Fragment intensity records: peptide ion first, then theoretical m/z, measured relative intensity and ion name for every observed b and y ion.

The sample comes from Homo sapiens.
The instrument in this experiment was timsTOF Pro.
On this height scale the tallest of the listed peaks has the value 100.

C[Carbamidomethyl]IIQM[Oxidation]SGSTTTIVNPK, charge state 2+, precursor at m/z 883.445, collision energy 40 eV
244.166 62 y2+
274.122 98 b2+
358.208 68 y3+
387.206 100 b3+
457.277 46 y4+
515.265 26 b4+
570.361 26 y5+
662.300 22 b5+
749.332 70 b6+
772.456 27 y7+
806.354 16 b7+
873.504 7 y8+
893.386 19 b8+
1017.557 35 y10+
1095.481 37 b10+
1104.589 32 y11+
1251.625 14 y12+
1379.683 29 y13+

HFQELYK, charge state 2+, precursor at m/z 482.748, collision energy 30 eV
285.135 42 b2+
310.176 19 y2+
413.193 45 b3+
423.260 20 y3+
542.236 100 b4+
552.303 20 y4+
655.320 16 b5+
680.361 24 y5+
818.383 11 b6+
827.430 18 y6+

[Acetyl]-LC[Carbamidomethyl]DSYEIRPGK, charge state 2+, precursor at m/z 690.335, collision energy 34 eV
301.187 88 y3+
316.133 43 b2+
431.159 34 b3+
457.288 96 y4+
518.192 24 b4+
570.372 59 y5+
681.255 52 b5+
699.415 98 y6+
810.297 15 b6+
862.478 40 y7+
923.382 25 b7+
949.510 66 y8+
1064.537 100 y9+
1079.483 8 b8+
1224.568 8 y10+